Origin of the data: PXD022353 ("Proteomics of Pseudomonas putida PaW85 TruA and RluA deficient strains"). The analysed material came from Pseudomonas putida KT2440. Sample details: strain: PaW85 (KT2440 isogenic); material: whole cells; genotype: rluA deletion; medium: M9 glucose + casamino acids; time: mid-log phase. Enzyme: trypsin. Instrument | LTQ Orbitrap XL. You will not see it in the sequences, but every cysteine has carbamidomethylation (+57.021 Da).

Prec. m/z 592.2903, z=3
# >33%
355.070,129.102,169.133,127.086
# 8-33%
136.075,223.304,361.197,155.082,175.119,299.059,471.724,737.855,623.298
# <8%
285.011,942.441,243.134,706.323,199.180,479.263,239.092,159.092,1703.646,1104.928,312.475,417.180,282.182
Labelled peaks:
175.119,y_1+
361.197,y_2+
706.323,y_5+
942.441,y_7+
471.724,y_7++
623.298,y_10++
155.082,b_2+
417.180,b_4+
127.086,a_2+
159.092,W immonium
Call: GPFDLFGVHVDTEWR
Assignment confidence: high
PTMs: none | Molecular formula: C83H115N21O23 | Error: +0.9 ppm | Intensity explained: 31% | Measured neutral mass: 1773.849 Da